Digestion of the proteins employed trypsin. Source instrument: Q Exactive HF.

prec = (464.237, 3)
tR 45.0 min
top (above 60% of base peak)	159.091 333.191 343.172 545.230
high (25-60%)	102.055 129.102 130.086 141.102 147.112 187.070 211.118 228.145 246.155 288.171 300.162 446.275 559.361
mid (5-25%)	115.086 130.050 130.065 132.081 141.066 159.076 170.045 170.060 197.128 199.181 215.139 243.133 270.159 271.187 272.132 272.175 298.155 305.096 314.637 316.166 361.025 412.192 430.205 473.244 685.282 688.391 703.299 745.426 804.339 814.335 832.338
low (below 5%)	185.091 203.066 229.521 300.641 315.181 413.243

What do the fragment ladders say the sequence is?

The neutral mass is 1389.689 Da for the 3+ precursor at m/z 464.237.

y ladder (C-terminus first), start = water + proton (19.018):
y1 147.112: +128.094 = K
y2 333.191: +186.079 = W
y3 446.275: +113.084 = L/I
y4 559.361: +113.086 = L/I
y? 745.426: +186.065 = possibly W, or A + D, or E + G
What remains between the final y ion and the whole peptide (MH+)? 645.27 = an unread stretch

Starting from a proton (1.007), the b series reads from the N-terminus:
b2 228.145: +227.138 = possibly A + R, or L/I + N, or Q + V
b3 343.172: +115.027 = tentatively D
b4 430.205: +87.033 = S
b5 545.230: +115.025 = D
b7 703.299: +158.069 = possibly A + S, or G + T
b8 832.338: +129.039 = E

From b 545.230, y 745.426 and the neutral mass: 101.05 = T
From b 703.299, y 745.426 and the neutral mass: 57.02 = G

That gives <gap 227.138><gap 115.027>SDTGELLWK; these steps do not settle the rest. Leu and Ile weigh the same, so both are written L.

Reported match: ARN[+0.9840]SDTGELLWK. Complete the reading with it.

227.138: AR, 227.138 by calculation
115.027: N[+0.9840], 115.027 by calculation
Total: 1389.689 Da calculated, 1389.689 Da from the precursor.

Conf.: 99%
Ion assignments:
- 333.191: y2
- 159.091: immonium W
- 545.230: b5
- 343.172: b3
- 147.112: y1
- 211.118: b2-NH3
- 228.145: b2
- 446.275: y3
- 130.086: y1-NH3
- 187.070: internal GE
- 129.102: y1-H2O
- 559.361: y4
- 102.055: immonium E
- 832.338: b8
- 316.166: y2-NH3
- 159.076: internal TG
- 430.205: b4
- 745.426: y6
- 703.299: b7
- 243.133: internal EL
- 814.335: b8-H2O
- 412.192: b4-H2O
- 685.282: b7-H2O
- 215.139: internal EL-CO
- 314.637: b6-H2O++
- 141.066: internal TG-H2O
- 272.132: internal RN[+0.9840]
- 203.066: internal N[+0.9840]S
- 315.181: a3